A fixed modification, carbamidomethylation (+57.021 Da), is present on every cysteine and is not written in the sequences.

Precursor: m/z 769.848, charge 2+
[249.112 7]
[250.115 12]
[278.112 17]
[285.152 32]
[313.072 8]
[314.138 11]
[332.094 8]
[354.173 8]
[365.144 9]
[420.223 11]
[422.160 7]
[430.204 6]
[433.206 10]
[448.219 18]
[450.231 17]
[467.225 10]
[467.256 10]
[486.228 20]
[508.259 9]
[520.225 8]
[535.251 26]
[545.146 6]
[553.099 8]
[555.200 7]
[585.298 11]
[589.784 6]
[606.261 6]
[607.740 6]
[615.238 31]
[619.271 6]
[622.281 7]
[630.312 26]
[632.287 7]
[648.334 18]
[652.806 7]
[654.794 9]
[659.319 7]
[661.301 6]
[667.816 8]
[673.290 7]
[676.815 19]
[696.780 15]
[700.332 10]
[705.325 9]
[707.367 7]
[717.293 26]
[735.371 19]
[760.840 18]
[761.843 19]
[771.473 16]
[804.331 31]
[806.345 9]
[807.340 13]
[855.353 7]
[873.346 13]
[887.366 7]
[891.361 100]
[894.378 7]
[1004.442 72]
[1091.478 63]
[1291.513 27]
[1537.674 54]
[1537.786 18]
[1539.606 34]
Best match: GINYSISSACATSAH, probability 0.99
Molecular formula: C63H99N19O24S; Calculated monoisotopic mass: 1537.6831 Da; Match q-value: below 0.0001; Precursor neutral mass: 1537.681 Da; Peptide ends: one end was not made by the enzyme
Interpreted peaks:
891.361  y9
1004.442  y10
1091.478  y11
285.152  b3
804.331  y8
535.251  b5
717.293  y7
486.228  y5
735.371  b7
760.840  prec-H2O++
648.334  b6
448.219  b4
278.112  internal NY
873.346  y9-H2O
420.223  a4
365.144  internal NYS
707.367  a7
430.204  b4-H2O

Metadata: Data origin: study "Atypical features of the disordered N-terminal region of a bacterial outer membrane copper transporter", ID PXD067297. Sample source (organism): Caulobacter vibrioides NA1000. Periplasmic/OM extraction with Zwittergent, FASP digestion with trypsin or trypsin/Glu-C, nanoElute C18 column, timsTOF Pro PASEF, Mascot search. Recorded for this sample: strain: NA1000; medium: PYE. The protease used was trypsin. Instrument used: timsTOF Pro.